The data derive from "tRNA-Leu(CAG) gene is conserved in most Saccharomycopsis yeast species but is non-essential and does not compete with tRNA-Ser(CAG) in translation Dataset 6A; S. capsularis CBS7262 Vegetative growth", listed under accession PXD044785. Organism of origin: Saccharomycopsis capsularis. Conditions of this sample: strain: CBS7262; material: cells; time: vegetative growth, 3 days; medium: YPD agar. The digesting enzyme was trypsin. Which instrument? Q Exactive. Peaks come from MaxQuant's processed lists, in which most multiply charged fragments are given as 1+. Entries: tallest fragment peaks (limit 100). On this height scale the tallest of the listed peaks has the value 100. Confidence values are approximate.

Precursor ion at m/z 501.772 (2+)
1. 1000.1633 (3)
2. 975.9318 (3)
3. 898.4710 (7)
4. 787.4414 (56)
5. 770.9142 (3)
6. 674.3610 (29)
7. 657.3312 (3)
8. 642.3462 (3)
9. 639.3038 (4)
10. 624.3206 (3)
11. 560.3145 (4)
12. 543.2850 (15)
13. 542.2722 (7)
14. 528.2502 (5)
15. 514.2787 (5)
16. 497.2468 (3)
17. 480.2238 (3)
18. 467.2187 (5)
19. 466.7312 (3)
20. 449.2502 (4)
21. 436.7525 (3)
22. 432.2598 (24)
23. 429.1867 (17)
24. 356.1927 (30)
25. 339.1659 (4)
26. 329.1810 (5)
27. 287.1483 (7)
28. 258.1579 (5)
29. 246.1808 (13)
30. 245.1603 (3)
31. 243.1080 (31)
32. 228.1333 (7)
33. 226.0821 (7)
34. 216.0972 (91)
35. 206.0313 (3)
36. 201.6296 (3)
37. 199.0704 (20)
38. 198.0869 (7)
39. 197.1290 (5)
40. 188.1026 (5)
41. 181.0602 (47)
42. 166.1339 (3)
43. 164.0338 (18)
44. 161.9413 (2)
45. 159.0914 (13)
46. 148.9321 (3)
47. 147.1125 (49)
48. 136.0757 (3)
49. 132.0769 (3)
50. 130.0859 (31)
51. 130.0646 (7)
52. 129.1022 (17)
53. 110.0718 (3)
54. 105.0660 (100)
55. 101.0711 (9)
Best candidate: SQLNQWVK
How sure: 99%
Alternative assignments: -
Calculated mass: 1001.5294 Da
Intensity explained: 62%
Bond coverage: 6 of 7
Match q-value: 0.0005
Protein: Malate synthase (DASC09_033180, A0AAV5QMI8)
Protein positions: 468-475
Residues the ladder does not order: S1-Q2
Assigned peaks:
m/z 147.1125: y1
m/z 246.1808: y2
m/z 432.2598: y3
m/z 560.3145: y4
m/z 674.3610: y5
m/z 787.4414: y6
m/z 216.0972: b2
m/z 329.1810: b3
m/z 129.1022: y1-18
m/z 130.0859: y1-17
m/z 657.3312: y5-17
m/z 898.4710: y7-17
m/z 198.0869: b2-18
m/z 199.0704: b2-17
m/z 188.1026: a2
m/z 228.1333: int LN
m/z 243.1080: int NQ
m/z 356.1927: int QLN
m/z 429.1867: int NQW
m/z 542.2722: int LNQW
m/z 101.0711: imm(Q)
m/z 159.0914: imm(W)